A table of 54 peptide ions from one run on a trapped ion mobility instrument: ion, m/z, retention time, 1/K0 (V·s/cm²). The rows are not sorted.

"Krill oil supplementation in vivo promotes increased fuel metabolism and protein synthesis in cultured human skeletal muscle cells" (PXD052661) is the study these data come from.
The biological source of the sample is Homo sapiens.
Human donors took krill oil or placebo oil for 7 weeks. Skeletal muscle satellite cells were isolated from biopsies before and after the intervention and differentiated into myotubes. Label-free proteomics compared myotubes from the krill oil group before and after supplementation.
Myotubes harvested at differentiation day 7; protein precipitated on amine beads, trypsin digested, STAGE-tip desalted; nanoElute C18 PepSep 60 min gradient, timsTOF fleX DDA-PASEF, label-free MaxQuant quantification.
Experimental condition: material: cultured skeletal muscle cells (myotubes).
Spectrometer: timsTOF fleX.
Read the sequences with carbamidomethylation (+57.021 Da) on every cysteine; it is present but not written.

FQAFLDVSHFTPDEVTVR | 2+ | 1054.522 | 42.6 min | 1.128
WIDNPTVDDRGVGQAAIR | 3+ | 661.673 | 24.8 min | 0.871
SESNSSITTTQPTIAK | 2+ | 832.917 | 15.8 min | 0.951
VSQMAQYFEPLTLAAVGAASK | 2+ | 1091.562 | 51.3 min | 1.142
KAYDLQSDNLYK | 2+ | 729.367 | 16.6 min | 0.936
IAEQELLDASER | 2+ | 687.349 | 23.1 min | 0.899
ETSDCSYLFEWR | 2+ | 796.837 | 36.6 min | 0.934
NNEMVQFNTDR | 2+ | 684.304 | 18.5 min | 0.872
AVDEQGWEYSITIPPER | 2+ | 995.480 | 37.3 min | 1.039
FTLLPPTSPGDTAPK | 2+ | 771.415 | 32.5 min | 0.975
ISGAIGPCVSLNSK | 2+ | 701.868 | 24.0 min | 0.896
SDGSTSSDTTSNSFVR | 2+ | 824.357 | 12.8 min | 0.928
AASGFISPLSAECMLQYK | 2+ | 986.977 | 44.3 min | 1.055
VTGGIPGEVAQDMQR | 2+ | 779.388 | 24.7 min | 0.942
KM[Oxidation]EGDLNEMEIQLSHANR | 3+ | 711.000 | 21.7 min | 0.885
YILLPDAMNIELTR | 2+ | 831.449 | 49.0 min | 0.976
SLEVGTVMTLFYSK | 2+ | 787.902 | 50.2 min | 0.931
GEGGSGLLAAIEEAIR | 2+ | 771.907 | 54.9 min | 0.920
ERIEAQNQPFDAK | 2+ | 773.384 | 12.7 min | 0.928
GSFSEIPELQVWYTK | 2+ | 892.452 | 45.8 min | 0.993
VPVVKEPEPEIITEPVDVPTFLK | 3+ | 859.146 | 45.7 min | 0.905
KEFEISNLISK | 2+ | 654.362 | 27.7 min | 0.867
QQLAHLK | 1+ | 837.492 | 7.5 min | 1.214
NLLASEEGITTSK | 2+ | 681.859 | 22.0 min | 0.893
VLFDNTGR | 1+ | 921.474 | 17.0 min | 1.245
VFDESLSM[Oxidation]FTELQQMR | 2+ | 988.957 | 42.5 min | 1.043
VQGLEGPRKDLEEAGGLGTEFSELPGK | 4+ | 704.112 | 32.8 min | 0.890
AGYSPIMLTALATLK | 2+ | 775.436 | 51.5 min | 0.955
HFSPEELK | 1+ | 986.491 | 12.4 min | 1.273
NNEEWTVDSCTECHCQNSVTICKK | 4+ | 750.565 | 17.6 min | 0.861
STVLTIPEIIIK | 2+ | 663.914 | 47.1 min | 0.917
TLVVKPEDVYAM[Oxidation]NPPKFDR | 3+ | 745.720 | 25.8 min | 0.930
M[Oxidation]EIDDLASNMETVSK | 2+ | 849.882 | 28.2 min | 0.973
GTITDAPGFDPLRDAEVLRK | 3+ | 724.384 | 33.4 min | 0.863
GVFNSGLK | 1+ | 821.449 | 16.2 min | 1.205
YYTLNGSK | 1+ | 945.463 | 11.6 min | 1.269
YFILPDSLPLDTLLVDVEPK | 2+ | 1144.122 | 63.5 min | 1.150
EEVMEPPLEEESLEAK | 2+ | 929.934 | 30.4 min | 1.000
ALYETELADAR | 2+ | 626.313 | 21.9 min | 0.880
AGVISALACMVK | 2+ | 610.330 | 39.7 min | 0.868
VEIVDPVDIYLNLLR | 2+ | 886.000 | 61.2 min | 1.010
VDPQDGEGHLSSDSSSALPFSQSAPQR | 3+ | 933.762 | 25.3 min | 0.903
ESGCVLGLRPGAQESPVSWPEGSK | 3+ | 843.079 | 31.6 min | 0.863
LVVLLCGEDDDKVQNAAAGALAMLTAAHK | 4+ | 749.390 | 51.2 min | 0.916
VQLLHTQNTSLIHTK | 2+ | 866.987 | 18.4 min | 0.999
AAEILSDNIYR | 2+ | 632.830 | 25.0 min | 0.863
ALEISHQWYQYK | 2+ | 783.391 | 24.6 min | 0.973
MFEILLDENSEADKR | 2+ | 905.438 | 33.2 min | 1.050
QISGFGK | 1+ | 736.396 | 10.8 min | 1.119
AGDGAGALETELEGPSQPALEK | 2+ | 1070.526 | 30.5 min | 1.097
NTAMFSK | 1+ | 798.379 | 10.1 min | 1.185
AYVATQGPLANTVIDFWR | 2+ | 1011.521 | 52.2 min | 1.060
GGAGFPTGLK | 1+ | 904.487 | 18.9 min | 1.222
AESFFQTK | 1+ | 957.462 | 17.7 min | 1.272